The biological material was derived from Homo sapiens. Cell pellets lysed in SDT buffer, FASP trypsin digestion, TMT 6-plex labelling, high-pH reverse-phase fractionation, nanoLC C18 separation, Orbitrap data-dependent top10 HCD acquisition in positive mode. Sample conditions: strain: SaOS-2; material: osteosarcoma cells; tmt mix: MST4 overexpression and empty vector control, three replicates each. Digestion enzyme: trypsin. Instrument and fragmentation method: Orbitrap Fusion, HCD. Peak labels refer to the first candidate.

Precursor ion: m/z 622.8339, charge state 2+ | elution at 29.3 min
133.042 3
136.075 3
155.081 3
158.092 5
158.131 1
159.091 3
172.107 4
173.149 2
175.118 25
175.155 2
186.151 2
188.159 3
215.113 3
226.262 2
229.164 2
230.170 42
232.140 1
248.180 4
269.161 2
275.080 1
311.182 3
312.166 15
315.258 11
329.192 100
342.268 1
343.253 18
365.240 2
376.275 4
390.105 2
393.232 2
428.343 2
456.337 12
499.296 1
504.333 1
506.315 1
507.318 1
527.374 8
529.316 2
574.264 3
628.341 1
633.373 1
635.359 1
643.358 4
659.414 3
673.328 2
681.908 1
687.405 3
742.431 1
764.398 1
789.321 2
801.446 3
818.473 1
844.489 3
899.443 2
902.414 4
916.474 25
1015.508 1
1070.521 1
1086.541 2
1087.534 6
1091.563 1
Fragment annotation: 175.118 -> y1 | 232.140 -> y2 | 329.192 -> y3 | 902.414 -> y8 | 343.253 -> b1 | 456.337 -> b2 | 527.374 -> b3 | 687.405 -> b4 | 801.446 -> b5 | 916.474 -> b6 | 158.092 -> y1-NH3 | 215.113 -> y2-NH3 | 311.182 -> y3-H2O | 312.166 -> y3-NH3 | 899.443 -> b6-NH3 | 315.258 -> a1 | 428.343 -> a2 | 659.414 -> a4 | 155.081 -> internal PG | 275.080 -> internal C(cam)N | 390.105 -> internal C(cam)ND | 133.042 -> imm C(cam) | 230.170 -> cleaved tag
Sequence: (tmt)-ILAC(cam)NDPGR
Assignment confidence: near certain
Elemental formula: C49[13C]4H90N15[15N]O16S
Taxon: Homo sapiens
Precursor neutral mass: 1243.653 Da
Residues whose order the peaks leave open: none